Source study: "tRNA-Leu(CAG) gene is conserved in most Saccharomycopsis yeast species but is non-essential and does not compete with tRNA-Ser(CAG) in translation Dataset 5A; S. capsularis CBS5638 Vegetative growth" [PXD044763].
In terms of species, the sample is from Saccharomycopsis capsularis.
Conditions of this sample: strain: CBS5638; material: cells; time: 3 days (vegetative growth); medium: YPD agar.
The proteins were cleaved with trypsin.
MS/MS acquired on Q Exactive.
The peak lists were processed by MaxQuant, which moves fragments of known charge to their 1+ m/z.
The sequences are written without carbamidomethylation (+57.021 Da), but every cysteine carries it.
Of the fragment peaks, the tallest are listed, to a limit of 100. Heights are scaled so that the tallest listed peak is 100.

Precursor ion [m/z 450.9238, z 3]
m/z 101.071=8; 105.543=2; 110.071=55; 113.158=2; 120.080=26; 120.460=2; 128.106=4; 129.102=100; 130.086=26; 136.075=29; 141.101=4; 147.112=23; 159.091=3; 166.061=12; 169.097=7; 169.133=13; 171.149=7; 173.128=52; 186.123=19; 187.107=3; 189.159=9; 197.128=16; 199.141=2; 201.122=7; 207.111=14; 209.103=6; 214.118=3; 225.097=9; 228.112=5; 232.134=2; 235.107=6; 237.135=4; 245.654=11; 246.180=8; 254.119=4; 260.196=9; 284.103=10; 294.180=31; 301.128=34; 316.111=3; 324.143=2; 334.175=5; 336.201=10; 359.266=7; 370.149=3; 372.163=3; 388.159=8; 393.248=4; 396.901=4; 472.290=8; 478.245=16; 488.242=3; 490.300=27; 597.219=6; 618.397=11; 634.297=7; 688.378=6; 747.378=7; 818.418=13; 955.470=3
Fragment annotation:
- y1, 147.112
- y2, 294.180
- y3, 393.248
- y3 2+, 197.128
- y4, 490.300
- y4 2+, 245.654
- y5, 618.397
- b2, 301.128
- b3, 388.159
- b5, 634.297
- y1-H2O, 129.102
- y1-NH3, 130.086
- y4-H2O, 472.290
- b3-H2O, 370.149
- int(SF-CO), 207.111
- int(HS), 225.097
- int(SF), 235.107
- int(SFV), 334.175
- int(HSF), 372.163
- Imm-H, 110.071
- Imm-F, 120.080
- Imm-Y, 136.075
Suggested sequence: YHSFVVKPVFK
Chance of being right: 99%
Chemical formula: C68H99N15O14
Theoretical neutral mass: 1349.7496 Da
Precursor error: -0.0 ppm
Matched intensity: 61%
Backbone bonds with an ion: 8 of 10
Source protein: Glycolipid transfer protein domain-containing protein (DASC09_034220, A0AAV5QNI5)
Position in protein: 134-144
Measured neutral mass: 1349.750 Da
Order not fixed by the main ion series: Y1-H2, F4-V5